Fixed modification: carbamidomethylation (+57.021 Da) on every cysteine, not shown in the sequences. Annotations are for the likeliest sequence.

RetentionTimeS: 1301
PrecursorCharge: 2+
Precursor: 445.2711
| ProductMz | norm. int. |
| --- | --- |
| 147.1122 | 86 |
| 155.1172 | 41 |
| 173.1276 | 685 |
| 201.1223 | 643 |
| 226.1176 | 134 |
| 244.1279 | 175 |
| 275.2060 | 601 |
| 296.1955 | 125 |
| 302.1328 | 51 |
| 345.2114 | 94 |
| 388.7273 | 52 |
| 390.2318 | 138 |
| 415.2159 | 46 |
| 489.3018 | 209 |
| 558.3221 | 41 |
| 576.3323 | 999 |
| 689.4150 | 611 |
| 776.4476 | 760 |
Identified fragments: 147.1122 -> y1 +K; 275.2060 -> y2 +K; 390.2318 -> y3 +D; 489.3018 -> y4 +V; 576.3323 -> y5 +S; 689.4150 -> y6 +I; 345.2114 -> y6++; 776.4476 -> y7 +S; 388.7273 -> y7++; 201.1223 -> b2 +LS; 558.3221 -> y5-H2O; 296.1955 -> b3-H2O; 173.1276 -> a2; 244.1279 -> int DK; 302.1328 -> int SVD; 415.2159 -> int ISVD
Ranking:
* LSISVDKK (almost certain)
Chemical formula: C39H72N10O13
Error: -0.4 ppm
Explained intensity: 97%
Backbone bonds with an ion: 7 of 7
Neutral mass: 888.528 Da
Residues whose order the peaks leave open: none

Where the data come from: Enzyme used for proteolysis: trypsin. The mass spectrometer used for acquisition was Q Exactive.